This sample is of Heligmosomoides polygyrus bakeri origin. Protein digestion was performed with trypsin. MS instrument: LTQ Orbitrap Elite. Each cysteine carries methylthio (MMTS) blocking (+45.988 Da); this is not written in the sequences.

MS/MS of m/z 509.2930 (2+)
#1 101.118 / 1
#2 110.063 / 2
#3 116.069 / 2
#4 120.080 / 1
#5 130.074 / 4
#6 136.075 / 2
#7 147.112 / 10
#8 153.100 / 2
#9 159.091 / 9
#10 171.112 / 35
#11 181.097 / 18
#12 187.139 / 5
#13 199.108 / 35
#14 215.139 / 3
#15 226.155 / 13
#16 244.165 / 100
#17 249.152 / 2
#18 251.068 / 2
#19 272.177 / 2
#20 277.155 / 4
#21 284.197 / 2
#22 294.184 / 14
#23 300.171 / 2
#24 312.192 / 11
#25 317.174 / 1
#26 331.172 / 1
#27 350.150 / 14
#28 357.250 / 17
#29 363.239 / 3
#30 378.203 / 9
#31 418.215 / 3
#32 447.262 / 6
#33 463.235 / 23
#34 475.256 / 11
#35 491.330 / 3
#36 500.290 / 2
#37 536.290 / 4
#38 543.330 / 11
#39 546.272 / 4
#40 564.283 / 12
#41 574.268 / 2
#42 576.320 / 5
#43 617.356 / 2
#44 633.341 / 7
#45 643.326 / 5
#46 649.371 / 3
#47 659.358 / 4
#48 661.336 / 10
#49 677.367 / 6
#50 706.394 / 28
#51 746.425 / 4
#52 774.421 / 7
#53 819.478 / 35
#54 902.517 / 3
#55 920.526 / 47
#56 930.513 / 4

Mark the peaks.
147.112 y1+
244.165 y2+
357.250 y3+
543.330 y4+
706.394 y5+
819.478 y6+
920.526 y7+
199.108 b2+
312.192 b3+
475.256 b4+
661.336 b5+
774.421 b6+
226.155 y2-H2O+
902.517 y7-H2O+
181.097 b2-H2O+
294.184 b3-H2O+
643.326 b5-H2O+
171.112 a2+
284.197 a3+
447.262 a4+
633.341 a5+
746.425 a6+
500.290 p-H2O++
215.139 internal-TI
272.177 internal-WL-CO
277.155 internal-IY
300.171 internal-WL
350.150 internal-YW
378.203 internal-TIY
463.235 internal-IYW
564.283 internal-TIYW
576.320 internal-IYWL
136.075 immonium Y
159.091 immonium W

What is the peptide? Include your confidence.
PTIYWLPK
Match confidence: confident, 99%

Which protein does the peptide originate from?
protein disulfide-isomerase (HPBE_LOCUS18372, A0A183G8Y5), residues 381 to 388.

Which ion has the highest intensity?
The peak at m/z 244.165 belongs to y2+, i.e. the last 2 residues (PK), charge 1+.

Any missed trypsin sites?
None.